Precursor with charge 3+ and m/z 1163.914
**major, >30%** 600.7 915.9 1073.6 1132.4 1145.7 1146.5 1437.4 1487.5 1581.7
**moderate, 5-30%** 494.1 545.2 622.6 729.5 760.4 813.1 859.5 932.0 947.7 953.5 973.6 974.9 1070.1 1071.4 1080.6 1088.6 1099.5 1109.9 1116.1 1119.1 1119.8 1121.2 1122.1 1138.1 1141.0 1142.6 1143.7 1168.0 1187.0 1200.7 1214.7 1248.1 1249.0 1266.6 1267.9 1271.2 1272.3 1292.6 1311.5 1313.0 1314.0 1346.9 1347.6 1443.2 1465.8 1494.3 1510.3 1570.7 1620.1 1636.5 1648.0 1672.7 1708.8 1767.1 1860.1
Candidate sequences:
- VGDTVSIEDGQLVQGTIDEDAVGAFGGEIVDALAK at M+1 | leaning, 80%
Assignments: y7 729.5 | y9 915.9 | b10 973.6 | y11 1119.8 | b12 1214.7 | y13 1248.1 | y13 isotope 1249.0 | b13 1314.0 | y14 1346.9 | b29++ 1437.4 | y29++ 1465.8 | b33++ 1636.5

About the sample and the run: Organism: Haloferax volcanii. The peptides come from proteins digested with trypsin. The instrument in this experiment was LTQ Orbitrap Velos; ions were fragmented by CID. Fragments were measured at unit resolution, so match them within 0.5 m/z.